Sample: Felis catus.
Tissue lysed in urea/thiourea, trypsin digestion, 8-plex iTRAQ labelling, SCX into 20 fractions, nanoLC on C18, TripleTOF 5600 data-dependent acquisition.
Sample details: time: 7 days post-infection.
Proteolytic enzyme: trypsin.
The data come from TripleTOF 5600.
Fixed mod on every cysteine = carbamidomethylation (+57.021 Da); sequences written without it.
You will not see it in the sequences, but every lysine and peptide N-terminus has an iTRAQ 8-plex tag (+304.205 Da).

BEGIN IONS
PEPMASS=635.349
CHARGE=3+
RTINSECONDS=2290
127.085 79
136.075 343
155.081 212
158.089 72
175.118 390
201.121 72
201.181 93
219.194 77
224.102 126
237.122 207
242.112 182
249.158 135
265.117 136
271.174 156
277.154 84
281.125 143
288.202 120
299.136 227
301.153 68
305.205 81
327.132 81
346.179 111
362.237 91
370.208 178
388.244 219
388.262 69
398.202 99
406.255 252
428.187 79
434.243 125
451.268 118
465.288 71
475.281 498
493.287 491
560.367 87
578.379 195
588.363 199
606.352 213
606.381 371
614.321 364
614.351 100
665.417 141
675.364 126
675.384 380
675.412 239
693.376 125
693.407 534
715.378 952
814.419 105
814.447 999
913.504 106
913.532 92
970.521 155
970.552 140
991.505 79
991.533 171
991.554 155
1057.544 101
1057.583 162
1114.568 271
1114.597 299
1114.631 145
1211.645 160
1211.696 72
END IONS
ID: TSLSPGSGVVTYYLR
Assignment confidence: 99%
Mods: only the fixed ones | Theoretical neutral mass: 1903.0358 Da | Share of listed intensity explained: 70% | Cleavages seen: 14 of 14 | Source protein: Iron-responsive element-binding protein 1 (ACO1, A0ABI7X6T6) | Residues: 502-516 | Taxon: Felis catus
Interpreted peaks: 175.12 (y_1) | 288.20 (y_2) | 451.27 (y_3) | 614.32 (y_4) | 715.38 (y_5) | 814.45 (y_6) | 913.50 (y_7) | 970.52 (y_8) | 1057.58 (y_9) | 1114.60 (y_10) | 1211.65 (y_11) | 406.26 (b_1) | 493.29 (b_2) | 606.38 (b_3) | 693.41 (b_4) | 991.53 (b_8) | 271.17 (y_2-17) | 434.24 (y_3-17) | 475.28 (b_2-18) | 588.36 (b_3-18) | 578.38 (a_3) | 665.42 (a_4) | 127.09 (PG-28 internal) | 155.08 (PG internal) | 201.12 (SL internal) | 224.10 (SPG-18 internal) | 237.12 (TY-28 internal) | 242.11 (SPG internal) | 249.16 (YL-28 internal) | 265.12 (TY internal) | 277.15 (YL internal) | 299.14 (PGSG internal) | 327.13 (YY internal) | 398.20 (PGSGV internal) | 136.08 (immonium Y)